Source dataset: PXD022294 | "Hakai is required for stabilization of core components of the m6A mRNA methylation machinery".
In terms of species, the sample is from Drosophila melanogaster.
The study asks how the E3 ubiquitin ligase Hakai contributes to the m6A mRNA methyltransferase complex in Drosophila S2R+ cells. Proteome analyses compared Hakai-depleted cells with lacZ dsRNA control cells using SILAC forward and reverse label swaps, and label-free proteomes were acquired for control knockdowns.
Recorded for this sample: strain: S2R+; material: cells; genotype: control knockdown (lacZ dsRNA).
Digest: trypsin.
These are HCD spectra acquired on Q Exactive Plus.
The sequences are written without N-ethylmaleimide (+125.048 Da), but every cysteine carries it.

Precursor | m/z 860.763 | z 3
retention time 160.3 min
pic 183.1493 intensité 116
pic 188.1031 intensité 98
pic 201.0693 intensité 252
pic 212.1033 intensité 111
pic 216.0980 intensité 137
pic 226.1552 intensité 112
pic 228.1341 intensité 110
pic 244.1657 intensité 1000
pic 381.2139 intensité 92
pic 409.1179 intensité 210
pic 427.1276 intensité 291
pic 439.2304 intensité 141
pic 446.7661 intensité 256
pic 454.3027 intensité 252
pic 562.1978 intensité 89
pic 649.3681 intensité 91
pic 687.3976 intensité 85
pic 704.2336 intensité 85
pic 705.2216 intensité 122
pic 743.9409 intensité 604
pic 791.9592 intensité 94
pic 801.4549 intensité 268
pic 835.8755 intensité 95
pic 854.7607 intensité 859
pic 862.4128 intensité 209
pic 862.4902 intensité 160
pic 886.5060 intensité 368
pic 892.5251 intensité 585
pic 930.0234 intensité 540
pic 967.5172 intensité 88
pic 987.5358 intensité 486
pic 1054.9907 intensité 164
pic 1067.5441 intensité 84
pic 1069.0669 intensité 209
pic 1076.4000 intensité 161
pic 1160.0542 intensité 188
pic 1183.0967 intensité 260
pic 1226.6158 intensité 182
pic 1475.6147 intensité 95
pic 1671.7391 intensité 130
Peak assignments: y2 +PK at 244.1657, y4 +PI at 454.3027, y8 at 892.5251, y8^2+ at 446.7661, y12^2+ at 687.3976, y13^2+ +I at 743.9409, y14^2+ +D at 801.4549, y16^2+ +GI at 886.5060, y17^2+ +S at 930.0234, y18^2+ +D at 987.5358, y19^2+ +Y at 1069.0669, y20^2+ +C at 1183.0967, y21^2+ +S at 1226.6158, b2 +QS at 216.0980, y2-H2O at 226.1552, b3-NH3 at 427.1276, b5-H2O at 704.2336, b5-NH3 at 705.2216, b9-H2O at 1076.4000, b12-NH3 at 1475.6147, b14-NH3 at 1671.7391, b14-H2O^2+ at 835.8755, b18-H2O^2+ at 1054.9907, b20-H2O^2+ at 1160.0542, a2 at 188.1031, p-H2O^3+ at 854.7607, int(PN) at 212.1033, int(VQ) at 228.1341, int(PNVQ) at 439.2304, int(PNVQPI) at 649.3681
Suggested sequence: QSCYDSGIDIREPVPNVQPIPK, probability 0.99
Mods: only the fixed ones
Intensity explained: 85%
Bonds covered: 12 of 21
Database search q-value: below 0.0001
Residues the ladder does not order: G7-I8, R11-V14, P15-Q18, P19-I20, P21-K22